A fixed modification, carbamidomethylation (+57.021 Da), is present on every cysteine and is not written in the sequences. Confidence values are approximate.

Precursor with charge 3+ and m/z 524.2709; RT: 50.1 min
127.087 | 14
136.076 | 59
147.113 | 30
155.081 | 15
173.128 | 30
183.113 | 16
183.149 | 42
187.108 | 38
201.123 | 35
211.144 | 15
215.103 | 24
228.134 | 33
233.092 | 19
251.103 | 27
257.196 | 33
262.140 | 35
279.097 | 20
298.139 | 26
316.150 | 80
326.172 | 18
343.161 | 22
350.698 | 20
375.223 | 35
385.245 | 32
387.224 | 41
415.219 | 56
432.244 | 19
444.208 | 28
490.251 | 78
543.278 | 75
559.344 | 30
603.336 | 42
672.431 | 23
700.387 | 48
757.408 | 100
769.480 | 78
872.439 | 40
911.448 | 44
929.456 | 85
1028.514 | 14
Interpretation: VTDVQVGDGPIDLDK
Certainty: very high, 99%
Cleavages seen: 13 of 14
Source protein: 5'-nucleotidase (SMACR_07294, A0A8S8ZNS7)
Position in protein: 451-465
Organism: Sordaria macrospora
Precursor neutral mass: 1569.791 Da
Stretches of unproven order: V1-T2
Peaks accounted for:
757.408  y7
929.456  y9
316.150  b3
490.251  y4
543.278  b5
415.219  b4
700.387  y6
911.448  y9-H2O
183.149  internal-PI-CO
603.336  y5
387.224  a4
872.439  y8
187.108  internal-DV-CO
201.123  b2
375.223  y3
262.140  y2
228.134  internal-VQ
147.113  y1
173.128  a2
444.208  internal-TDVQ
298.139  b3-H2O
215.103  internal-DV
343.161  internal-DVQ
350.698  y6(2+)
326.172  internal-PID
183.113  b2-H2O
155.081  internal-GP
211.144  internal-PI
127.087  internal-GP-CO

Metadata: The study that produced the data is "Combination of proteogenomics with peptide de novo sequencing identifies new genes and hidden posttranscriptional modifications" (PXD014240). The biological material was derived from Sordaria macrospora. Proteins were proteolysed with trypsin.